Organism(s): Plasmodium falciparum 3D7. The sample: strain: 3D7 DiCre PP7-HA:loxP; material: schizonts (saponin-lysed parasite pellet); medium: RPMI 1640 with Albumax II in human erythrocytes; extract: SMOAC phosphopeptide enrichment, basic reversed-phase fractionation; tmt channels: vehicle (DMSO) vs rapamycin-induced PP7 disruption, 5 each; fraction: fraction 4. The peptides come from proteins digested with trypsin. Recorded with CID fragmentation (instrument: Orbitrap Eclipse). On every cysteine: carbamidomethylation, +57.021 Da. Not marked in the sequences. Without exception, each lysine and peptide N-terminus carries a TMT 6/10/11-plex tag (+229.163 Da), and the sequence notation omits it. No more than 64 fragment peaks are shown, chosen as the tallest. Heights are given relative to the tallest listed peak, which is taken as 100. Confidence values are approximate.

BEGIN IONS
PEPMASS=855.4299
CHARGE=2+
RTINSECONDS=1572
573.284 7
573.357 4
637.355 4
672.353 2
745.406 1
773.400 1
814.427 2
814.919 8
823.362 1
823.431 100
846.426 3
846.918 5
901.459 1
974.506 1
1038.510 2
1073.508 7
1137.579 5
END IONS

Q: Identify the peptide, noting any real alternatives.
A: NNDVTQGDM(+15.99)NK
Match probability: 99%

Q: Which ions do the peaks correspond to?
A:
- 573.284: b3
- 573.357: y3-CH4SO
- 637.355: y3
- 672.353: b4
- 745.406: a5
- 773.400: b5
- 823.431: p-CH4SO++
- 846.426: p-H2O++
- 846.918: p-NH3++
- 901.459: b6
- 974.506: y7-CH4SO
- 1038.510: y7
- 1073.508: b8
- 1137.579: y8

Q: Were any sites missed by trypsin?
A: None were missed.

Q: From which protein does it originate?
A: FoP domain-containing protein, putative (PF3D7_0519700, C0H4F1), residues 175 to 185.

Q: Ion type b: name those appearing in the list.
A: b3, b4, b5, b6 and b8.